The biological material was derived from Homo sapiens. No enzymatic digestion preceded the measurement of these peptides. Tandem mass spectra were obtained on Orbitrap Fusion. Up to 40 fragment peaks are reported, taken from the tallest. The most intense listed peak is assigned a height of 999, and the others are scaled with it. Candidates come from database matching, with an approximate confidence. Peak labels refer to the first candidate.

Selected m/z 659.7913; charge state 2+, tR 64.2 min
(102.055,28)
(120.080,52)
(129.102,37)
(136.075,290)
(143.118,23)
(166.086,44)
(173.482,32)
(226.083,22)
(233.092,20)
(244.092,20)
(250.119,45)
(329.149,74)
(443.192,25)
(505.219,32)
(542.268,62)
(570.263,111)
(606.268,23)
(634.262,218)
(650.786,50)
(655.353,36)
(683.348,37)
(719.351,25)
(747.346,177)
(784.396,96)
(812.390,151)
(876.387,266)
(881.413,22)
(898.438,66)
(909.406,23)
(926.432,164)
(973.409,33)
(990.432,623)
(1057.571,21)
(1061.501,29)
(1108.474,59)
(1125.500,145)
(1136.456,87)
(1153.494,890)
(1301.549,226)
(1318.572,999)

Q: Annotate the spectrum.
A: y1 166.086, y2 329.149, y3 443.192, b4 505.219, b5 634.262, b6 747.346, b7 876.387, b8 990.432, b9 1153.494, b5-CH4SO 570.263, b6-CH4SO 683.348, b7-CH4SO 812.390, b8-CH4SO 926.432, b8-NH3 973.409, a5 606.268, a6 719.351, a9 1125.500, precursor-H2O 2+ 650.786, precursor 1318.572, int NE-H2O 226.083, int NE 244.092, imm(E) 102.055, imm(F) 120.080, imm(Y) 136.075

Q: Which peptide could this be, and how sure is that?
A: RM[Oxidation]SNELENYF (prob. 99%)

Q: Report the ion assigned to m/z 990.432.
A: The signal at m/z 990.432 corresponds to b8, namely the first 8 residues (RMSNELEN), charge 1+.

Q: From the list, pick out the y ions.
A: y1, y2 and y3.